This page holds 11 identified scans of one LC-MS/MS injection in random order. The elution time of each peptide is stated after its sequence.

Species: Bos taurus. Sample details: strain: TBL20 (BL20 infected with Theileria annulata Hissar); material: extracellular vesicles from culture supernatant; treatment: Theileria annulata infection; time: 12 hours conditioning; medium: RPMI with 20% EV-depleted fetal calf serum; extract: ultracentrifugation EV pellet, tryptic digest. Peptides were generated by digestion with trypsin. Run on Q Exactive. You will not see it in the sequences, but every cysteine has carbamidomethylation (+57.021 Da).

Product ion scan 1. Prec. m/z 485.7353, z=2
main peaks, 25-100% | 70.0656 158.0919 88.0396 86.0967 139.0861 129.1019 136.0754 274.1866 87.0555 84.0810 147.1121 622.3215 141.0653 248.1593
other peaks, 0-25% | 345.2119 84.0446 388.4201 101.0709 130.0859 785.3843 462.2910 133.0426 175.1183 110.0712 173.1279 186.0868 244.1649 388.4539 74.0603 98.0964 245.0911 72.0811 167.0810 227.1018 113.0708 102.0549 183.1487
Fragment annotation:
  74.0603 T immonium
  84.0810 K-17 immonium
  86.0967 L/I immonium
  87.0555 a1
  129.1019 y1-18
  130.0859 y1-17
  133.0426 C(cam) immonium
  136.0754 Y immonium
  147.1121 y1
  158.0919 a2
  186.0868 b2
  248.1593 y2
  462.2910 y4
  622.3215 y5
  785.3843 y6
Candidate: NAYCTLTK - high
RT (min): 27.5

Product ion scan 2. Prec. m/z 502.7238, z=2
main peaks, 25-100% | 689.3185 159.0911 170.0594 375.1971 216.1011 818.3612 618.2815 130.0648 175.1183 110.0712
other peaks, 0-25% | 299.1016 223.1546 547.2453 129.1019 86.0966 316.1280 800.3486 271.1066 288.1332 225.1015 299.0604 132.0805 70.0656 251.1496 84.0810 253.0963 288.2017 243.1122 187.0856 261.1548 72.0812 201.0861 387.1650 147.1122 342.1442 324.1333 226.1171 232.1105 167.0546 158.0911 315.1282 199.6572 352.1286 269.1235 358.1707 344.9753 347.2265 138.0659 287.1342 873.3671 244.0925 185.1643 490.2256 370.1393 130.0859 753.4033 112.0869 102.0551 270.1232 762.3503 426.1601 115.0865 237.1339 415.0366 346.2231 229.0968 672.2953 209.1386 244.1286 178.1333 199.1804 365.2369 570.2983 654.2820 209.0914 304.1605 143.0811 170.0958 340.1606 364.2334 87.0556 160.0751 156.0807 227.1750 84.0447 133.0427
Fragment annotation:
  84.0447 E-18 immonium
  102.0551 E immonium
  112.0869 R-17 immonium
  115.0865 internal AA-28
  143.0811 internal AA
  158.0911 y1-17
  159.0911 W immonium
  175.1183 y1
  201.0861 internal EA
  244.0925 internal AGD
  287.1342 y2-17
  288.1332 a2
  304.1605 y2
  315.1282 internal AAGD
  316.1280 b2
  358.1707 y3-17
  375.1971 y3
  387.1650 b3
  490.2256 y4
  547.2453 y5
  618.2815 y6
  672.2953 y7-17
  689.3185 y7
  800.3486 y8-18
  818.3612 y8
Candidate: WEAAGDAER - high
RT (min): 26.5

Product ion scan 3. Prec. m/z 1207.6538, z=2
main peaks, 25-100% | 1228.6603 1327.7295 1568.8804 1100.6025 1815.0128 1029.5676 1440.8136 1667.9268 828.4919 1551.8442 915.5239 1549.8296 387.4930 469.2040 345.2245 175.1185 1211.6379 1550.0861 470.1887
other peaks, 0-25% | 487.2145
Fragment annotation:
  175.1185 y1
  345.2245 y3
  469.2040 b5-18
  470.1887 b5-17
  487.2145 b5
  828.4919 y8
  915.5239 y9
  1029.5676 y10
  1100.6025 y11
  1211.6379 y12-17
  1228.6603 y12
  1327.7295 y13
  1440.8136 y14
  1551.8442 y15-17
  1568.8804 y15
  1667.9268 y16
  1815.0128 y17
Candidate: SIDNGIFVQLVQANSPSSLVGLR - high
RT (min): 77.3

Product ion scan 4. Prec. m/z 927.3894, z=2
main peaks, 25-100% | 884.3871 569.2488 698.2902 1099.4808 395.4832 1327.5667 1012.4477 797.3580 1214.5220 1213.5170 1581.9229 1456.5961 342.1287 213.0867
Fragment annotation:
  213.0867 internal PD
  342.1287 internal PDE
  569.2488 y4
  698.2902 y5
  797.3580 y6
  884.3871 y7
  1012.4477 y8
  1099.4808 y9
  1213.5170 y10
  1214.5220 y10 iso1
  1327.5667 y11
  1456.5961 y12
Candidate: ANPDENNSQSVEYCAR - high
RT (min): 28.6

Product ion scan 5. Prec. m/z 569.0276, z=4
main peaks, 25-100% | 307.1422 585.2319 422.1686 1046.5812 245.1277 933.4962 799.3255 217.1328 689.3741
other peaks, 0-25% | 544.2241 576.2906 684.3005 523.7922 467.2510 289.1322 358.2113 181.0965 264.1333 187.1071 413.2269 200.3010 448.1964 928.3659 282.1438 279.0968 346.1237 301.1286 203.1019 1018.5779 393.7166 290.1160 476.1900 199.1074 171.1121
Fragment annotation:
  171.1121 internal PT-28
  181.0965 internal PT-18
  199.1074 internal PT
  203.1019 internal TT
  217.1328 internal PF-28
  245.1277 internal PF
  279.0968 internal YD
  289.1322 y2-18
  290.1160 y2-17
  301.1286 internal HY
  307.1422 y2
  346.1237 internal TED
  358.2113 internal LPF
  393.7166 b6^2
  413.2269 b3
  422.1686 y3
  448.1964 internal FHY
  467.2510 b7^2
  523.7922 b8^2
  544.2241 internal PTTED
  576.2906 b4
  585.2319 y4
  684.3005 y5
  689.3741 b5
  799.3255 y6
  928.3659 y7
  933.4962 b7
  1018.5779 a8
  1046.5812 b8
Candidate: KFHYLPFLPTTEDVYDCK - high
RT (min): 58.9

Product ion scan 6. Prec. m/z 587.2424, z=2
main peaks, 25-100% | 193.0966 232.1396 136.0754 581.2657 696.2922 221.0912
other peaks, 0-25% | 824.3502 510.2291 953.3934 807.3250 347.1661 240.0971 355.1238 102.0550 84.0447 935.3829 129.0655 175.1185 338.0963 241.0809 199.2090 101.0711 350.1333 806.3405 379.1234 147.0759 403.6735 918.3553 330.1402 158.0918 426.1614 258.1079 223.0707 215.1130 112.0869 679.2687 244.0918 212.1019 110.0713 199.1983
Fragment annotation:
  84.0447 E-18 immonium
  101.0711 Q immonium
  102.0550 E immonium
  112.0869 R-17 immonium
  136.0754 Y immonium
  158.0918 y1-17
  175.1185 y1
  193.0966 a2
  215.1130 y2-17
  221.0912 b2
  232.1396 y2
  240.0971 internal EQ-18
  244.0918 internal QD
  258.1079 internal EQ
  330.1402 y3-17
  347.1661 y3
  350.1333 b3
  403.6735 y7-18^2
  510.2291 y4
  581.2657 y5
  679.2687 y6-17
  696.2922 y6
  806.3405 y7-18
  807.3250 y7-17
  824.3502 y7
  935.3829 y8-18
  953.3934 y8
Candidate: GYEQDAYDGR - high
RT (min): 28.8

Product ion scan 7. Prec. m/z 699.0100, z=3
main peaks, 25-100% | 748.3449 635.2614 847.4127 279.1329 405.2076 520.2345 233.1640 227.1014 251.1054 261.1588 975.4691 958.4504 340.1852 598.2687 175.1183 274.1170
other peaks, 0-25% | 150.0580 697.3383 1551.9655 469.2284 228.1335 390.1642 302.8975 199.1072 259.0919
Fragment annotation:
  175.1183 y1
  199.1072 internal PE-28
  227.1014 internal PE
  228.1335 internal VQ
  233.1640 a2
  259.0919 internal EE
  261.1588 b2
  340.1852 internal PEI
  390.1642 internal YPE
  405.2076 y3
  469.2284 internal PEIE
  520.2345 y4
  598.2687 internal PEIEE
  635.2614 y5
  697.3383 internal PEIEEV
  748.3449 y6
  847.4127 y7
  958.4504 y8-17
  975.4691 y8
Candidate: IFYPEIEEVQVLDDTER - high
RT (min): 68.1

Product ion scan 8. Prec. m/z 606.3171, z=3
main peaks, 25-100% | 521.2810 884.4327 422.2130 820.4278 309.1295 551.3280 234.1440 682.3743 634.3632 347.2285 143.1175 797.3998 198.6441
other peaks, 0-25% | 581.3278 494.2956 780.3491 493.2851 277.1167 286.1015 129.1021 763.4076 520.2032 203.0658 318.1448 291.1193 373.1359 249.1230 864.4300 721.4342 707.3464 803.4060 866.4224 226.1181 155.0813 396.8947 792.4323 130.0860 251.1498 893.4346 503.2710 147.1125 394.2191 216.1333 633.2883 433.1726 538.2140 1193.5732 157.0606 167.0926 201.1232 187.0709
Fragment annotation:
  129.1021 y1-18
  130.0860 y1-17
  147.1125 y1
  187.0709 internal EG
  201.1232 internal IS
  203.0658 internal SD
  216.1333 y2-18
  234.1440 y2
  251.1498 internal HL
  291.1193 b3-18
  309.1295 b3
  347.2285 y3
  394.2191 a4
  422.2130 b4
  493.2851 a5
  494.2956 y4
  503.2710 b5-18
  521.2810 b5
  581.3278 y5
  634.3632 b6
  682.3743 y6
  763.4076 b7
  792.4323 a8
  797.3998 y7
  803.4060 b8-17
  820.4278 b8
  866.4224 y8-18
  884.4327 y8
Candidate: NGHLVIEGISDTSFLSK - high
RT (min): 56.0

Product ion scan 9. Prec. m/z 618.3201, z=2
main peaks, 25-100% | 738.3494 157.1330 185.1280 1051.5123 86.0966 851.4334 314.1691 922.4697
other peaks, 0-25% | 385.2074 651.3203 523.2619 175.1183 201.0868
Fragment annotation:
  86.0966 L/I immonium
  157.1330 a2
  175.1183 y1
  185.1280 b2
  201.0868 internal EA
  314.1691 b3
  385.2074 b4
  523.2619 y4
  651.3203 y5
  738.3494 y6
  851.4334 y7
  922.4697 y8
  1051.5123 y9
Candidate: AIEAISQGQYR - high
RT (min): 35.3

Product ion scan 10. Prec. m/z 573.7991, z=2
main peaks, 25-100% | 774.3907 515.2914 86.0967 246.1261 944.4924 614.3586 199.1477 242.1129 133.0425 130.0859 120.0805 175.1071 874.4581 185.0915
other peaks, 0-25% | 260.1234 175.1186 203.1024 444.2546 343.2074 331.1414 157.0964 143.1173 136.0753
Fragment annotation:
  86.0967 L/I immonium
  133.0425 C(cam) immonium
  175.1071 a2
  175.1186 y1
  185.0915 b2-18
  203.1024 b2
  242.1129 b3-18
  260.1234 b3
  331.1414 internal GLC
  343.2074 y3
  444.2546 y4
  515.2914 y5
  614.3586 y6
  774.3907 y7
  944.4924 y9
Candidate: TTGLCVATPAR - high
RT (min): 34.2

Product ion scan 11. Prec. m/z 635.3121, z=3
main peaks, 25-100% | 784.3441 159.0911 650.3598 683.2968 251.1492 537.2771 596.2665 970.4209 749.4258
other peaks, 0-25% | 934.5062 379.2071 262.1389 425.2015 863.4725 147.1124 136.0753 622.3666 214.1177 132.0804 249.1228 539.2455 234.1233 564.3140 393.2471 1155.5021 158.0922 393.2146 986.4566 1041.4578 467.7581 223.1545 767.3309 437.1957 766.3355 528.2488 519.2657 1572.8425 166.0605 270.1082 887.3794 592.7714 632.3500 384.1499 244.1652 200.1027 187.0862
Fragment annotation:
  136.0753 Y immonium
  147.1124 y1
  159.0911 W immonium
  214.1177 internal VN
  223.1545 a2
  251.1492 b2
  262.1389 y2
  379.2071 b3
  425.2015 y3
  467.7581 b9^2
  519.2657 b5-18
  537.2771 b5
  539.2455 y4
  596.2665 y5
  622.3666 a6
  632.3500 b6-18
  650.3598 b6
  683.2968 y6
  749.4258 b7
  766.3355 y7-18
  784.3441 y7
  863.4725 b8
  934.5062 b9
  970.4209 y8
  1041.4578 y9
  1155.5021 y10
Candidate: LHQTGIVNAWTSGNYDK - high
RT (min): 44.2